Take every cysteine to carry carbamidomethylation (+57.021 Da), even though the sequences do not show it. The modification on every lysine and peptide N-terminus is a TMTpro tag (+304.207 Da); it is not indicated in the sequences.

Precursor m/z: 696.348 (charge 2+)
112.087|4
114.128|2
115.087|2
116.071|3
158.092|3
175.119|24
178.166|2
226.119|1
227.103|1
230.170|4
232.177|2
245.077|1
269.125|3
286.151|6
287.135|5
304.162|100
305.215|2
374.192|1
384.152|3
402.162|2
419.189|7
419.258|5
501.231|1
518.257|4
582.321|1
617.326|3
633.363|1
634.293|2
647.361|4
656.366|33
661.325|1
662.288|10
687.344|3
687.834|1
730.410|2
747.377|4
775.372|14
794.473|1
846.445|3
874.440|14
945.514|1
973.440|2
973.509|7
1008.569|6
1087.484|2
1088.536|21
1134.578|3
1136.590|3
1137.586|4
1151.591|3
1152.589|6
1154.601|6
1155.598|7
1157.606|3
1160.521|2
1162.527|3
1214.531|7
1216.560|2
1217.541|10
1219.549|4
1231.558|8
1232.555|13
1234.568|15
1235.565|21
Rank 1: NY(ph)IVVDER - 99%
Mods: phosphorylation on Y2 | Formula: C52[13C]7H96N13[15N]2O21P | Protein match: Unconventional myosin-XVIIIa (MYO18A, Q92614) | Neutral mass: 1390.681 Da | Residues whose order the peaks leave open: none
Assigned peaks:
mz,ion
112.087,Imm-R-NH3
158.092,y1-NH3+
175.119,y1+
245.077,int. DE
286.151,y2-H2O+
287.135,y2-NH3+
304.162,y2+
305.215,tag ion
402.162,y3-NH3+
419.189,y3+
419.258,b1+
501.231,y4-NH3+
518.257,y4+
617.326,y5+
634.293,a2+
647.361,p-H3PO4++
662.288,b2+
687.344,p-H2O++
687.834,p-NH3++
730.410,y6+
747.377,a3+
775.372,b3+
846.445,a4+
874.440,b4+
945.514,a5+
973.440,y7+
973.509,b5+
1088.536,b6+

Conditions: In terms of species, the sample is from Homo sapiens. Urea lysis, reduction/alkylation, trypsin digestion, C18 desalting, TMTpro labelling and pooling, anti-phosphotyrosine (4G10, PT-66) immunoprecipitation plus Fe-NTA enrichment; 140-min C18 nanoLC gradient, DDA on Orbitrap Exploris 480. Recorded for this sample: material: cultured cancer cells; medium: RPMI-1640 with 10% FBS; extract: phosphotyrosine peptide immunoprecipitation then Fe-NTA enrichment. Peptides were produced with trypsin as the protease. MS instrument: Orbitrap Exploris 480 | fragmentation: HCD.